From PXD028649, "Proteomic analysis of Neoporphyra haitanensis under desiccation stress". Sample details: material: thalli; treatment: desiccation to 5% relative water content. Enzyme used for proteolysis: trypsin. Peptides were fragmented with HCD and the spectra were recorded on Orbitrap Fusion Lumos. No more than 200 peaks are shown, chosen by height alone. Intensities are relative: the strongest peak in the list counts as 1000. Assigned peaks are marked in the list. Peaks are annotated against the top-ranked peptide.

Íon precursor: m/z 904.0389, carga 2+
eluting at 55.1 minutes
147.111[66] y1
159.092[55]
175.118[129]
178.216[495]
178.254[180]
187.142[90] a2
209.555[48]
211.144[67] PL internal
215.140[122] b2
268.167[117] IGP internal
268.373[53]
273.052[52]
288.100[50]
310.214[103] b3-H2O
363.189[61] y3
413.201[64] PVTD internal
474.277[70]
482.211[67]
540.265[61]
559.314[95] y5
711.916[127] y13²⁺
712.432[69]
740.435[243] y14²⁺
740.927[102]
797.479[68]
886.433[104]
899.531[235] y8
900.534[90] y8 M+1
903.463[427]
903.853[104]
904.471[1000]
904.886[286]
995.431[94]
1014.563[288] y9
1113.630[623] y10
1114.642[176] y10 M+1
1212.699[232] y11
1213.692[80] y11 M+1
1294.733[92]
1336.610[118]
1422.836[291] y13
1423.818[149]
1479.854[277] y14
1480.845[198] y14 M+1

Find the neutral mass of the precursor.
1806.063 Da, which is the difference m/z − 1.00728 multiplied by 2.

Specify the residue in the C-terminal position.
Lysine, symbol K.

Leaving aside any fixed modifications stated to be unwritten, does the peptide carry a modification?
No, there is none to report.

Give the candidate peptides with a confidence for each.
{"ITIGPLVVDALRPVTDK": "99%"}

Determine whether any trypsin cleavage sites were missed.
Count: 0.

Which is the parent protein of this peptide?
Uncharacterized protein (I4F81_005787, A0ACC3BZE2, Pyropia yezoensis), residues 94 to 110.

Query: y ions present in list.
y1, y3, y5, y8, y9, y10, y11, y13 and y14.

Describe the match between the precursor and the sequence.
Calc. m/z 904.0380, error +1.0 ppm.